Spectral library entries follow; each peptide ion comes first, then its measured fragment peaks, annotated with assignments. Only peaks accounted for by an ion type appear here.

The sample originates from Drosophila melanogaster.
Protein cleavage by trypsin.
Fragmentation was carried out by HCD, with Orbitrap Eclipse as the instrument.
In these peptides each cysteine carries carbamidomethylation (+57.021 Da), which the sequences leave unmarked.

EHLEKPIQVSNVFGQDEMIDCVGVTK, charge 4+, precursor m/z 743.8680
(186.09, 12) (int(GQ))
(202.08, 7) (int(SN))
(227.07, 7) (int(DE-H2O))
(230.15, 6) (y2-H2O)
(244.09, 8) (int(QD))
(245.08, 19) (int(DE))
(248.16, 28) (y2)
(249.10, 14) (b2-H2O)
(267.11, 25) (b2)
(276.07, 7) (int(DC))
(301.11, 15) (int(GQD))
(301.15, 8) (int(VSN))
(333.16, 7) (int(FGQ))
(339.20, 9) (int(PIQ))
(347.23, 8) (y3)
(362.18, 6) (b3-H2O)
(380.19, 14) (b3)
(404.25, 39) (y4)
(432.16, 12) (int(DCVG))
(448.18, 12) (int(FGQD))
(491.23, 9) (b4-H2O)
(503.32, 15) (y5)
(509.24, 11) (b4)
(537.80, 5) (b9^2)
(629.33, 18) (b11-H2O^2)
(629.83, 22) (b11-NH3^2)
(637.33, 6) (b5)
(638.34, 34) (b11^2)
(663.35, 30) (y6)
(678.87, 16) (b12-H2O^2)
(679.37, 16) (b12-NH3^2)
(687.87, 50) (b12^2)
(761.41, 14) (b13^2)
(778.38, 100) (y7)
(789.92, 5) (b14^2)
(790.42, 7) (b14^2 isotope)
(829.45, 6) (b7-H2O)
(847.46, 7) (b7)
(891.46, 71) (y8)
(911.46, 12) (b16^2)
(957.51, 5) (b8-H2O)
(967.47, 6) (b17-NH3^2)
(975.52, 7) (b8)
(975.98, 17) (b17^2)
(1022.50, 40) (y9)
(1074.59, 12) (b9)
(1133.54, 5) (y10-H2O)
(1151.54, 12) (y10)
(1266.57, 15) (y11)
(1275.67, 6) (b11)
(1374.74, 13) (b12)
P(correct): 0.99

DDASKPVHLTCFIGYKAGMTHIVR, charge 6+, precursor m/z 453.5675
(175.12, 82) (y1)
(203.07, 39) (a2)
(231.06, 39) (b2)
(262.67, 33) (y4^2)
(274.19, 48) (y2)
(313.19, 22) (y5^2)
(334.19, 23) (int(PVH))
(387.27, 100) (y3)
(407.22, 28) (y7^2)
(411.56, 80) (y11^3)
(420.22, 22) (int(GYKA))
(425.71, 22) (b8^2)
(442.74, 76) (y8^2)
(449.25, 23) (y12^3)
(506.79, 86) (y9^2)
(524.33, 51) (y4)
(616.83, 52) (y11^2)
(625.38, 56) (y5)
(673.37, 21) (y12^2)
(708.35, 23) (int(PVHLTC))
(713.34, 26) (b7)
(813.44, 75) (y7)
(884.48, 95) (y8)
P(correct): 0.99

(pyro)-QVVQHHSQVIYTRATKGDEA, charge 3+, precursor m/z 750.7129
(201.09, 27) (y2-H2O)
(279.14, 88) (b5-H2O^2)
(297.15, 100) (int(SQV-H2O))
(310.18, 15) (b3)
(315.17, 65) (int(SQV))
(455.22, 21) (b8-H2O^2)
(464.23, 53) (b8^2)
(513.76, 54) (b9^2)
(547.30, 26) (a5)
(575.29, 44) (b5)
(684.36, 18) (a6)
(712.36, 25) (b6)
(744.71, 17) (parent-H2O^3)
(769.90, 26) (y14^2)
(799.39, 19) (b7)
(838.42, 41) (y15^2)
(906.95, 24) (y16^2)
(927.45, 23) (b8)
(930.49, 16) (b16^2)
(931.00, 20) (b16^2 isotope)
(948.47, 19) (y9)
(1016.52, 14) (b18^2)
(1026.51, 22) (b9)
(1111.54, 53) (y10)
(1139.60, 14) (b10)
(1224.62, 33) (y11)
(1323.69, 18) (y12)
(1538.78, 24) (y14)
P(correct): 0.99

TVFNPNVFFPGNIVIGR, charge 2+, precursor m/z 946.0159
(173.13, 38) (a2)
(175.12, 12) (y1)
(183.11, 7) (b2-H2O)
(200.14, 10) (int(NI-CO))
(201.12, 37) (b2)
(212.10, 29) (int(NP))
(228.13, 11) (int(NI))
(232.14, 11) (y2)
(234.12, 5) (int(FN-CO))
(262.12, 15) (int(FN))
(311.17, 24) (int(PNV))
(348.19, 9) (b3)
(425.22, 5) (int(NPNV))
(444.29, 8) (y4)
(458.24, 9) (int(VFNP))
(656.30, 6) (b6-NH3)
(715.39, 6) (y13^2)
(715.90, 9) (y13^2 isotope)
(772.40, 5) (b7)
(825.49, 100) (y8)
(972.56, 57) (y9)
(1119.63, 100) (y10)
(1218.70, 26) (y11)
(1332.74, 14) (y12)
(1429.79, 85) (y13)
(1543.83, 9) (y14)
(1544.83, 11) (y14 isotope)
P(correct): 0.99